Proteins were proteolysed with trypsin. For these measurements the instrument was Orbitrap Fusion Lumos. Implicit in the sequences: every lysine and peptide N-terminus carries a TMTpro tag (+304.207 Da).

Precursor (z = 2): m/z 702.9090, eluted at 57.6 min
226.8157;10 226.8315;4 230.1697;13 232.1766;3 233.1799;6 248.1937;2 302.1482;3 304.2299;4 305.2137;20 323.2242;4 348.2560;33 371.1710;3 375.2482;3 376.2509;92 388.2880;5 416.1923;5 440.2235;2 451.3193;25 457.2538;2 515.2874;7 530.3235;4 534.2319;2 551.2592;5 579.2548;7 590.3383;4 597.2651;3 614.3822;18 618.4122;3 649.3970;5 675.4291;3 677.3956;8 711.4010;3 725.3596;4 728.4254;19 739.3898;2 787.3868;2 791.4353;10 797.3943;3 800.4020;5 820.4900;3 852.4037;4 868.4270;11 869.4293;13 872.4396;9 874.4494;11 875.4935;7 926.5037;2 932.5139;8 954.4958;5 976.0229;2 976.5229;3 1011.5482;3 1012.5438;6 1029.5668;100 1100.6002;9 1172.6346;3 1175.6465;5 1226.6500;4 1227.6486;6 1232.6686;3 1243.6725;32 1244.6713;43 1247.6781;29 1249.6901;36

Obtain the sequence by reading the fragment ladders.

Neutral precursor mass: 1403.803 Da, from m/z 702.9090 at charge 2+.

y ladder, starting at 19.018 for water plus a proton, read from the C-terminus:
y1 451.3193: +432.3015 = K(+304.21)
y2 614.3822: +163.0629 = Y
y3 728.4254: +114.0432 = N
y4 875.4935: +147.0681 = F
y5 932.5139: +57.0204 = G
y6 1029.5668: +97.0529 = P
From the last y ion to the whole peptide (MH+): 375.24 = A with the terminal +304.21

Series: b; read from: N-terminus; start: a proton (1.007):
b1 376.2509: +375.2436 = A with the terminal +304.21
b3 530.3235: +154.0726 = a gap consistent with G + P
b4 677.3956: +147.0721 = F
b5 791.4353: +114.0397 = N
b6 954.4958: +163.0605 = Y
What remains between the final b ion and the whole peptide (MH+, less water)? 432.30 = K(+304.21)

The match is the peptide APGFNYK. Its calculated mass is 1403.806 Da.

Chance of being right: 99%
Annotation: 302.1482 [int(PGF)], 305.2137 [cleaved tag], 348.2560 [a_1], 376.2509 [b_1], 416.1923 [int(PGFN)], 451.3193 [y_1], 515.2874 [y_6^2+], 530.3235 [b_3], 579.2548 [int(PGFNY)], 614.3822 [y_2], 649.3970 [a_4], 677.3956 [b_4], 711.4010 [y_3-NH3], 728.4254 [y_3], 791.4353 [b_5], 875.4935 [y_4], 926.5037 [a_6], 932.5139 [y_5], 954.4958 [b_6], 1012.5438 [y_6-NH3], 1029.5668 [y_6]